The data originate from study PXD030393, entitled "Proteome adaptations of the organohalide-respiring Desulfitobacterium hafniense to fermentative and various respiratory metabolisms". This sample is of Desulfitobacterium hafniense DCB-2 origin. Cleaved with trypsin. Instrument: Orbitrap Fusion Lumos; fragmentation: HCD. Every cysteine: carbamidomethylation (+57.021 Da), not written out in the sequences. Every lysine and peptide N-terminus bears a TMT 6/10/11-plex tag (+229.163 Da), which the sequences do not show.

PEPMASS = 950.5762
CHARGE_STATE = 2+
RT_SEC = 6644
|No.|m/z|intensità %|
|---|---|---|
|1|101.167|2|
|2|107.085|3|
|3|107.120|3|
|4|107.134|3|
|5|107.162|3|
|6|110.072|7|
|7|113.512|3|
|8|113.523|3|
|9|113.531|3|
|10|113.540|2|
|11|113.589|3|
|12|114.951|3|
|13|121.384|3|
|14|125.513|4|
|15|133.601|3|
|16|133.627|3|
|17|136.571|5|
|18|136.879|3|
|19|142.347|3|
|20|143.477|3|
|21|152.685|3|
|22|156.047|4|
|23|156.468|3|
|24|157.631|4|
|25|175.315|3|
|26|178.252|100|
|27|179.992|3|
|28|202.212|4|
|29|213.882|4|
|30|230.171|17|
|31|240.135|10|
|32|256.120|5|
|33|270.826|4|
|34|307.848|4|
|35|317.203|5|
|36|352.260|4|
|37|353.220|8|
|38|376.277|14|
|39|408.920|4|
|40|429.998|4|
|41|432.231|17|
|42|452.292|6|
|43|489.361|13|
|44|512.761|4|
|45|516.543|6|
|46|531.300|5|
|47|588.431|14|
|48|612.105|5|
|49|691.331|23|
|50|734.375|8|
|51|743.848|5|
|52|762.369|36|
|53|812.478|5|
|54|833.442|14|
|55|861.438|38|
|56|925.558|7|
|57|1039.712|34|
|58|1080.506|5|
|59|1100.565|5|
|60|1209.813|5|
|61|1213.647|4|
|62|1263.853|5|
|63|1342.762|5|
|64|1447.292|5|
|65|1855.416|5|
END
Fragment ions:
| m/z | ion |
|---|---|
| 376.277 | y1 |
| 489.361 | y2 |
| 588.431 | y3 |
| 1039.712 | y8 |
| 1209.813 | y10 |
| 317.203 | b1 |
| 432.231 | b2 |
| 531.300 | b3 |
| 691.331 | b4 |
| 762.369 | b5 |
| 861.438 | b6 |
| 1100.565 | b9 |
| 1213.647 | b10 |
| 734.375 | a5 |
| 833.442 | a6 |
| 240.135 | int. PAA |
| 353.220 | int. PAAL |
| 452.292 | int. PAALV |
| 230.171 | intact tag |
Possible sequences:
1) SDVCAVPAALVVLK - high, 99%
Modifications: only the fixed ones
Calculated monoisotopic mass: 1899.1269 Da
Mass error: +5.8 ppm
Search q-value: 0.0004
Residues the ladder does not order: P7-A9